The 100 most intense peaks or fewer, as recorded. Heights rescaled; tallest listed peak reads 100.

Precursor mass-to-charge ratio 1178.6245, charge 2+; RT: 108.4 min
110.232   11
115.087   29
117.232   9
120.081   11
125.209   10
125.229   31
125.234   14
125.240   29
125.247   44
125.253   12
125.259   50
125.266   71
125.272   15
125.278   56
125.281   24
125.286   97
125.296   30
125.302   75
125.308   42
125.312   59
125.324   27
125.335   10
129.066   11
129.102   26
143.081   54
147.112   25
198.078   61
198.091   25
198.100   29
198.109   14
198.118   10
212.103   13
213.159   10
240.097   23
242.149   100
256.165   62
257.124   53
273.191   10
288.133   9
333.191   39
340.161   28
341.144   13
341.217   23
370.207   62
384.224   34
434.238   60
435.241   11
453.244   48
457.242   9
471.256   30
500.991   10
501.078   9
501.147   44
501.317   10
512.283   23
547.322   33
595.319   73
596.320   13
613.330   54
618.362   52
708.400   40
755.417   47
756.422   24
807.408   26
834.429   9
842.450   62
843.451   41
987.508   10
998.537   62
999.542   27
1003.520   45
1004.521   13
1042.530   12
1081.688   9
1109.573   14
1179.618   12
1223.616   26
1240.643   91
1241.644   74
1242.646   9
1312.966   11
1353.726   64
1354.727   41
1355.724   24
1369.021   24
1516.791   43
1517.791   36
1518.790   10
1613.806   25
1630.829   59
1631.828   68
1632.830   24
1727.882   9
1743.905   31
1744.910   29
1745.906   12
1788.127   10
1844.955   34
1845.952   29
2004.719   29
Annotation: a_1 115.087 | y_1-H2O 129.102 | b_1 143.081 | y_1 147.112 | internal-LQ 242.149 | b_2 256.165 | internal-QQ 257.124 | internal-TW 288.133 | y_2 333.191 | internal-LQQ 370.207 | b_3 384.224 | y_3 434.238 | y_3 iso1 435.241 | internal-QTLN 457.242 | internal-LQQT 471.256 | b_4 512.283 | y_4 547.322 | b_5-H2O 595.319 | b_5-H2O iso1 596.320 | b_5 613.330 | y_5 618.362 | b_6-H2O 708.400 | y_6 755.417 | y_6 iso1 756.422 | y_14-NH3²⁺ 807.408 | y_7 842.450 | y_7 iso1 843.451 | y_9 998.537 | y_9 iso1 999.542 | b_8 1003.520 | b_8 iso1 1004.521 | y_18-NH3²⁺ 1042.530 | y_10-NH3 1109.573 | y_11-NH3 1223.616 | y_11 1240.643 | y_11 iso1 1241.644 | y_11 iso2 1242.646 | y_12 1353.726 | y_12 iso1 1354.727 | y_12 iso2 1355.724 | y_13 1516.791 | y_13 iso1 1517.791 | y_13 iso2 1518.790 | y_14-NH3 1613.806 | y_14 1630.829 | y_14 iso1 1631.828 | y_14 iso2 1632.830 | y_15 1743.905 | y_15 iso1 1744.910 | y_15 iso2 1745.906 | y_16 1844.955 | y_16 iso1 1845.952
Rank 1: (carb)-VLQQTLNYINQGVSHALTWK
Posterior probability: 99%
PTMs: carbamylation on the N-terminus; Mass error: +0.4 ppm; Intensity explained: 62%; Organism: Homo sapiens; Residues whose order the peaks leave open: N10-Q11, G12-V13

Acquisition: The sample was taken from Homo sapiens. The sample: material: Burkitt lymphoma cells; extract: phosphotyrosine enrichment; method: Q Exactive LC-MS/MS. Proteins were digested with trypsin. Fragmented using HCD.